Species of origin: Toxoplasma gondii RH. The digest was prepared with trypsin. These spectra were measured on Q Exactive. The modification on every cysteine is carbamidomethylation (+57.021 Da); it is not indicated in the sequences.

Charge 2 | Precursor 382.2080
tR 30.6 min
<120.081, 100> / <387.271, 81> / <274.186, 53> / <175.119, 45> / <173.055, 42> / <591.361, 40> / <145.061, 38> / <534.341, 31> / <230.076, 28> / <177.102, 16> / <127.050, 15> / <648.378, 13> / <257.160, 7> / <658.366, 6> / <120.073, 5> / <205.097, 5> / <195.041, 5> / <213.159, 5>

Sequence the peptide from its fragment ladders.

The precursor appears at m/z 382.2080 with charge 2+; its neutral mass is 762.401 Da.

y ladder as read from the C-terminus, with water plus a proton (19.018) as the base:
y1 175.119: +156.101 = R
y2 274.186: +99.067 = V
y3 387.271: +113.085 = L/I
y4 534.341: +147.070 = F
y5 591.361: +57.020 = G
y6 648.378: +57.017 = G
Gap from the last y ion to MH+: 115.03 = D

b ladder from the N-terminus, baseline proton = 1.007:
b2 173.055: +172.048 = possibly D + G
b3 230.076: +57.021 = G

The spectrum is assigned to DGGFLVR, calculated mass 762.402 Da. Telling L from I takes more than these masses.

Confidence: confident, 99%
Assigned peaks:
immonium F: 120.08
a2: 145.06
b2: 173.06
y1: 175.12
int. GF-28: 177.10
int. GF: 205.10
int. LV: 213.16
b3: 230.08
y2-17: 257.16
y2: 274.19
y3: 387.27
y4: 534.34
y5: 591.36
y6: 648.38